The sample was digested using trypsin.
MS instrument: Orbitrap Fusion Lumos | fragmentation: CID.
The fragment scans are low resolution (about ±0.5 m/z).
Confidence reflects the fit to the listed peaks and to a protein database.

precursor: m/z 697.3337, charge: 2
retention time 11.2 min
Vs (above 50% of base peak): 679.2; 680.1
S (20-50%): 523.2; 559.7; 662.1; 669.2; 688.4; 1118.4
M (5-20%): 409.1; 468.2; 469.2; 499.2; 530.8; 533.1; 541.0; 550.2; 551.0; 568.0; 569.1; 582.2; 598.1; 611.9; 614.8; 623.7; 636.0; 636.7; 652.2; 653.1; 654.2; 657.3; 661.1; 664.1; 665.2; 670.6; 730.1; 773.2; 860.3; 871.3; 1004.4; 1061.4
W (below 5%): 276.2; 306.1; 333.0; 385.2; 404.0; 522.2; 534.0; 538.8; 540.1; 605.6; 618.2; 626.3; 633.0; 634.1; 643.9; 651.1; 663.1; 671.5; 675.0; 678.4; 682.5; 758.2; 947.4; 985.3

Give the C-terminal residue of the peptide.
R = arginine.

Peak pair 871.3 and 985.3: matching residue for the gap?
The distance between the peaks is 114.0, which fits the residue mass of asparagine (N), 114.0.

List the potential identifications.
FQGGGSSHINSFR (0.99)

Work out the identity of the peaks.
mz,ion
333.0,b3
409.1,y3
523.2,y4
559.7,y11^2
614.8,y12-18^2
618.2,y5-18
623.7,y12^2
688.4,prec-18^2
758.2,b8
773.2,y6
860.3,y7
871.3,b9
947.4,y8
985.3,b10
1004.4,y9
1061.4,y10
1118.4,y11

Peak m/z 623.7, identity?
Identity of m/z 623.7: y12^2 - the last 12 residues (QGGGSSHINSFR), charge 2+.

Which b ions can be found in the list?
b3, b8, b9 and b10.